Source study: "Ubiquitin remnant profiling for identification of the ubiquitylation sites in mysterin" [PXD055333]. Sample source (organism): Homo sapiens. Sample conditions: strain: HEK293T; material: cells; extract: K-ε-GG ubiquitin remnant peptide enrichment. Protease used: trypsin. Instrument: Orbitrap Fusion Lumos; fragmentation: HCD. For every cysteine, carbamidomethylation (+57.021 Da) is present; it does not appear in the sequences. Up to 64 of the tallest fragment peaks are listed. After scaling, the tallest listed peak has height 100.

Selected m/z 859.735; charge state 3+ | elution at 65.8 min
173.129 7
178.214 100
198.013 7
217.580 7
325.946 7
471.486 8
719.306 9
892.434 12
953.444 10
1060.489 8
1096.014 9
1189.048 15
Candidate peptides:
- VTGEADVEFATHEEAVAAMSK(gg)DR (60%)
Neutral mass: 2576.183 Da
Ion assignments:
1189.048 → y21++
892.434 → y7
953.444 → y16++
1096.014 → y19++
1060.489 → y18++
173.129 → a2